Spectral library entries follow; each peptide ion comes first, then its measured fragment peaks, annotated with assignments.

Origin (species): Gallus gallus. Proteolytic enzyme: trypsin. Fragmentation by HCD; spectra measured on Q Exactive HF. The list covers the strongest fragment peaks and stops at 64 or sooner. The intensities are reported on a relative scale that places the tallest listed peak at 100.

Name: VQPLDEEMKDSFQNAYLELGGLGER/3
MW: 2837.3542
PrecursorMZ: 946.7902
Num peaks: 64
120.081 31 F immonium
129.102 20
136.076 40 Y immonium
147.113 10
159.092 7
175.119 27 y1
183.115 7
183.149 31 internal PL-CO
194.081 16
200.140 12 a2
201.123 7
207.113 8
211.108 50 b2-NH3
211.144 14 internal PL
216.098 16
226.119 18 internal QP
228.134 100 b2
229.141 7
245.132 11
260.106 8
311.172 22
326.172 24 internal PLD
329.182 44
339.207 7
347.138 20
361.184 14 y3
367.197 10
374.119 8 internal DEE
384.225 9
432.230 9
455.216 12 internal PLDE
460.224 36
468.247 9
528.285 7
531.289 18 y5
545.313 10
551.322 10
556.275 8
573.309 10
584.256 25 internal PLDEE
588.311 68 y6
687.373 8
701.395 54 y7
715.295 17 internal PLDEEM
830.437 64 y8
843.389 9
915.489 7
943.521 65 y9
953.520 7
958.419 12
1106.584 54 y10
1177.625 23 y11
1192.526 7
1291.661 22 y12
1306.130 7 y23^2
1307.110 7
1317.707 10
1318.706 30
1319.710 55
1320.716 70
1419.716 10 y13
1433.800 7
1653.831 11 y15
1768.860 12 y16
Probability correct: 0.99